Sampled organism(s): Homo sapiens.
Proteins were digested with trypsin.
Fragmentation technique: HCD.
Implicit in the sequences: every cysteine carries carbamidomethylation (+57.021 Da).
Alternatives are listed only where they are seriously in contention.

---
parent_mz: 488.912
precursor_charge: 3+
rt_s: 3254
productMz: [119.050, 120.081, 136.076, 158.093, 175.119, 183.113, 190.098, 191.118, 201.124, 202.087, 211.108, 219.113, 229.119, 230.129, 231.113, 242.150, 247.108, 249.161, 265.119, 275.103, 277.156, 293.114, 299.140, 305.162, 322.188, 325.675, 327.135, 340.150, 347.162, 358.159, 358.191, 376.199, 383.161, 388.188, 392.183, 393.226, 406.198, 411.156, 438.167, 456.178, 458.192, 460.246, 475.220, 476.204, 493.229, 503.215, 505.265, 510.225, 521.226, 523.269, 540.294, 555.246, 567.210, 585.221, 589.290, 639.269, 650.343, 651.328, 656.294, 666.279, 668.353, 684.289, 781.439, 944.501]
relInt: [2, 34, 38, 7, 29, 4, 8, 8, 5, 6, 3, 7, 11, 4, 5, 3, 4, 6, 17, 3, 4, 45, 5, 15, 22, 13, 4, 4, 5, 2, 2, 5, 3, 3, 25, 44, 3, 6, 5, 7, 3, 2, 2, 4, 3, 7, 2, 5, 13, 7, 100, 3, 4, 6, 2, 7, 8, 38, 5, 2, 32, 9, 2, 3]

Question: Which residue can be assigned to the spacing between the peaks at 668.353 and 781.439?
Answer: The spacing comes out at 113.086. That corresponds to leucine or isoleucine (L/I), residue mass 113.084.

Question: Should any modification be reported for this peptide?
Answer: Modifications to report: none.

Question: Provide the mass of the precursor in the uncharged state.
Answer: 1463.714 Da; that is (m/z − 1.00728) times 3.

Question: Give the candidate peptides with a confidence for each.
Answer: YEVEYLQFAFR
Match probability: 99%

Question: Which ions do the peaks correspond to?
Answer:
* 540.294 = y4
* 293.114 = b2
* 393.226 = y3
* 136.076 = Imm-Y
* 651.328 = y10(2+)
* 120.081 = Imm-F
* 668.353 = y5
* 175.119 = y1
* 392.183 = b3
* 322.188 = y2
* 265.119 = a2
* 305.162 = y2-17
* 521.226 = b4
* 229.119 = internal-EV
* 684.289 = b5
* 191.118 = internal-FA-28
* 158.093 = y1-17
* 503.215 = b4-18
* 523.269 = y4-17
* 219.113 = internal-FA
* 249.161 = internal-YL-28
* 376.199 = y3-17
* 656.294 = a5
* 201.124 = internal-EV-28
* 340.150 = internal-EVE-18
* 277.156 = internal-YL
* 211.108 = internal-EV-18
* 944.501 = y7
* 242.150 = internal-LQ
* 406.198 = internal-EYL
* 388.188 = internal-EYL-18
* 275.103 = b2-18
* 493.229 = a4
* 505.265 = internal-VEYL
* 666.279 = b5-18
* 781.439 = y6
* 358.159 = internal-EVE